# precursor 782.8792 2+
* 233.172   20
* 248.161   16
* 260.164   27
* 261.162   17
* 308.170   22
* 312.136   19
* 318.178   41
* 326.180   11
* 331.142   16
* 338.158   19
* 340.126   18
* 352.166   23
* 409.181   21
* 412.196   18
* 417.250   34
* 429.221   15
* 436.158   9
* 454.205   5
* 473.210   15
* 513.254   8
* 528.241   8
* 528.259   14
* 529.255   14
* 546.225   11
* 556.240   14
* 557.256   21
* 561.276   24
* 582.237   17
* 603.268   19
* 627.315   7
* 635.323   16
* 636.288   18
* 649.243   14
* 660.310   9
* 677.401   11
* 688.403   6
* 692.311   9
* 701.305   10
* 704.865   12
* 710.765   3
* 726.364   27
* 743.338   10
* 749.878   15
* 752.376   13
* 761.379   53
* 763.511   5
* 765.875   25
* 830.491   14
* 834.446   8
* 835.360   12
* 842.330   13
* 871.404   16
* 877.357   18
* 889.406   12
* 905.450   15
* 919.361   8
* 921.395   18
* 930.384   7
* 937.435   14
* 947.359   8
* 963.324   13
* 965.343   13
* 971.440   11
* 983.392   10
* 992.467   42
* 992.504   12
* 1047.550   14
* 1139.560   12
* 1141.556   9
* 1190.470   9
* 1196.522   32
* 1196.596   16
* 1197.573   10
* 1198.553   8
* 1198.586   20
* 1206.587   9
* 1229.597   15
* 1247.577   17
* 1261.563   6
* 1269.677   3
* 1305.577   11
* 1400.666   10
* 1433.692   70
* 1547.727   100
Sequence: GGPR(cit)GFSC(cam)GSAIVGGGK, 40%; or anything else, 60%
Observed mass: 1563.744 Da
Fragment matches: y4+ at 318.178, b4-NH3+ at 352.166, b5-NH3+ at 409.181, y5+ at 417.250, y12-H2O++ at 561.276, b7+ at 660.310, y8+ at 688.403, b16-NH3++ at 701.305, b9+ at 877.357, y10+ at 905.450, b10-NH3+ at 947.359, y11+ at 992.467, y12+ at 1139.560, y13+ at 1196.596, b13-H2O+ at 1229.597, b13+ at 1247.577, y15-NH3+ at 1433.692

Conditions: For digestion, trypsin was used. Instrument for these spectra: Q Exactive.